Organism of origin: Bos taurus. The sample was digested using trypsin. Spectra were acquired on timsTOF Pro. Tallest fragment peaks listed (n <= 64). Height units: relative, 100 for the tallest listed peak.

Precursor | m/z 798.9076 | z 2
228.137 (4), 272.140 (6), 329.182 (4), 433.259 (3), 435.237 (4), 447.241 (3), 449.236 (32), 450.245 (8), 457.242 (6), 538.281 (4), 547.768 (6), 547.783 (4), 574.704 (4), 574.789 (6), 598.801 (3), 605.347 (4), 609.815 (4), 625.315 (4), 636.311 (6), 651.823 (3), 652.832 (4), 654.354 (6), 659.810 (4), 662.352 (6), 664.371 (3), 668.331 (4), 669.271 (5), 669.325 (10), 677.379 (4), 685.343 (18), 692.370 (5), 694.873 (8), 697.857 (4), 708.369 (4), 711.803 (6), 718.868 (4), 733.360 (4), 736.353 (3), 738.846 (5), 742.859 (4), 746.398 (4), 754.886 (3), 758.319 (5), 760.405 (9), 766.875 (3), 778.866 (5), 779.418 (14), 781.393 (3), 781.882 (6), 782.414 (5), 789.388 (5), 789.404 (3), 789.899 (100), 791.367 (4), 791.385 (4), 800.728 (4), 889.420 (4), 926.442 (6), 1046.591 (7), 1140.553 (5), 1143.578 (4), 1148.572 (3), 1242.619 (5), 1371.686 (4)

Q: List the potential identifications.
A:
#1 LNQTTLM[Oxidation]SSRPGLY: 99%

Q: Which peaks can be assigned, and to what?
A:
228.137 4 b_2
272.140 6 ?
329.182 4 ?
433.259 3 ?
435.237 4 ?
447.241 3 ?
449.236 32 y_4
450.245 8 ?
457.242 6 b_4
538.281 4 ?
547.768 6 ?
547.783 4 ?
574.704 4 ?
574.789 6 b_10(2+)
598.801 3 ?
605.347 4 y_5
609.815 4 ?
625.315 4 ?
636.311 6 ?
651.823 3 b_12(2+)
652.832 4 ?
654.354 6 b_6-NH3
659.810 4 ?
662.352 6 ?
664.371 3 ?
668.331 4 ?
669.271 5 ?
669.325 10 ?
677.379 4 ?
685.343 18 y_12(2+)
692.370 5 y_6
694.873 8 ?
697.857 4 ?
708.369 4 b_13(2+)
711.803 6 ?
718.868 4 ?
733.360 4 y_13-H2O(2+)
736.353 3 ?
738.846 5 ?
742.859 4 ?
746.398 4 ?
754.886 3 ?
758.319 5 ?
760.405 9 ?
766.875 3 ?
778.866 5 ?
779.418 14 y_7
781.393 3 ?
781.882 6 ?
782.414 5 ?
789.388 5 ?
789.404 3 ?
789.899 100 prec-H2O(2+)
791.367 4 ?
791.385 4 ?
800.728 4 ?
889.420 4 ?
926.442 6 y_8
1046.591 7 ?
1140.553 5 y_10
1143.578 4 ?
1148.572 3 b_10
1242.619 5 ?
1371.686 4 ?

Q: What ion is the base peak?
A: m/z: 789.899 | Ion: prec-H2O(2+) | Description: the whole peptide after loss of water